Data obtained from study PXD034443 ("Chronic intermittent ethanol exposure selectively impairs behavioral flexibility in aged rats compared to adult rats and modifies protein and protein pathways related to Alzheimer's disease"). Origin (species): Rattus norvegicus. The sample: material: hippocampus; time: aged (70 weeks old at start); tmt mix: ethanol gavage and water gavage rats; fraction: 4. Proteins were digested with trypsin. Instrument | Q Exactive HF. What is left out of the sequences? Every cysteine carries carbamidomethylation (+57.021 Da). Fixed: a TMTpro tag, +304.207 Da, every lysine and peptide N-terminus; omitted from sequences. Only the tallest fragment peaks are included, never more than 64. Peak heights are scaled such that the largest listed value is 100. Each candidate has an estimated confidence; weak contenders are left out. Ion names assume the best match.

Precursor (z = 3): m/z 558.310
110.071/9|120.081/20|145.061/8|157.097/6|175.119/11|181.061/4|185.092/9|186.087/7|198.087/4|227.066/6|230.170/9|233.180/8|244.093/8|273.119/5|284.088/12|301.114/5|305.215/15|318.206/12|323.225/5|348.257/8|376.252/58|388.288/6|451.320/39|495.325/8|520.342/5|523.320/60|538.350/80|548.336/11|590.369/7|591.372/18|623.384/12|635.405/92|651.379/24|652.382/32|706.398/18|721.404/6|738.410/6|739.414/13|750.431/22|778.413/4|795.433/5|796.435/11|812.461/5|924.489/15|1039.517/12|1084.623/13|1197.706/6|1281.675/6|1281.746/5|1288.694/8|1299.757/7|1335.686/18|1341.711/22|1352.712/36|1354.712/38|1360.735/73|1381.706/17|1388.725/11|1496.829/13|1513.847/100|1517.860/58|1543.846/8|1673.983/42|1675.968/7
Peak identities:
m/z 451.320: y1
m/z 538.350: y2
m/z 635.405: y3
m/z 318.206: y3^2
m/z 750.431: y4
m/z 376.252: b1
m/z 523.320: b2
m/z 651.379: b3
m/z 738.410: b4
m/z 795.433: b5
m/z 520.342: y2-H2O
m/z 778.413: b5-NH3
m/z 348.257: a1
m/z 495.325: a2
m/z 623.384: a3
m/z 273.119: int. QSG
m/z 301.114: int. GQD
m/z 120.081: imm. F
m/z 305.215: tag ion
Possible sequences:
1. AFQSGQDPSK | 99%
Elemental formula: C61[13C]14H119N15[15N]4O23; Calculated mass: 1671.9077 Da; Backbone bonds with an ion: 9 of 9